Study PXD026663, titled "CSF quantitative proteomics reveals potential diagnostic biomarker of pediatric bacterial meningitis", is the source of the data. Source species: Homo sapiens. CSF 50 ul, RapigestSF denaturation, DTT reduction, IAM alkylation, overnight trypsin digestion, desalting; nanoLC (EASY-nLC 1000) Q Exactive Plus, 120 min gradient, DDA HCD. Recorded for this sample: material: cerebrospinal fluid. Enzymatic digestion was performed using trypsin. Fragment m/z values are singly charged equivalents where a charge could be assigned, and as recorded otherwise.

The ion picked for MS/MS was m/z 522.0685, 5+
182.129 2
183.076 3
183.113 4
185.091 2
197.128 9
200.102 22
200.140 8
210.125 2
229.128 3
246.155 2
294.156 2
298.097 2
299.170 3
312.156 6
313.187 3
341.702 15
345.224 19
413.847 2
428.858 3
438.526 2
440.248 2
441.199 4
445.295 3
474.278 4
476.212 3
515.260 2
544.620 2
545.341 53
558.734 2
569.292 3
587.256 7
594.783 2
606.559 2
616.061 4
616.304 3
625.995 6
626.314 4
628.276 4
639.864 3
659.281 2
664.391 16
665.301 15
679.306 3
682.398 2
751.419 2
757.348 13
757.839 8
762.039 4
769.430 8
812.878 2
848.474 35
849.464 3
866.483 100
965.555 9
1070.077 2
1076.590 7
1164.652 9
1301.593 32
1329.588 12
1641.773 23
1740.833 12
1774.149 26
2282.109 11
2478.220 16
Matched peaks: 185.091: int(PS); 197.128: int(PV); 200.102: int(AQ); 229.128: y2-NH3; 246.155: y2; 299.170: int(AQV); 312.156: int(PVD); 313.187: int(LAQ); 341.702: y6++; 345.224: y3; 440.248: b4; 441.199: int(PVDE); 474.278: y9-H2O++; 544.620: y14+++; 545.341: y5; 569.292: b5; 664.391: y6-H2O; 665.301: b10++; 682.398: y6; 751.419: y7-H2O; 757.348: b12++; 769.430: y7; 812.878: b13-NH3++; 848.474: y8-H2O; 849.464: y8-NH3; 866.483: y8; 965.555: y9; 1076.590: y10-NH3; 1164.652: y11; 1301.593: a10; 1329.588: b10; 1641.773: b13; 1740.833: b14; 2282.109: y19; 2478.220: y21
ID: KPVDEYKDC(+57.02)H(+57.02)LAQVPSHTVVAR (speculative, 30%); KPVDEYK(+57.02)DC(+57.02)HLAQVPSHTVVAR (speculative, 20%); KPVDE(+57.02)YKDC(+57.02)HLAQVPSHTVVAR (speculative, 10%); KPVDEYKD(+57.02)C(+57.02)HLAQVPSHTVVAR (speculative, 5%)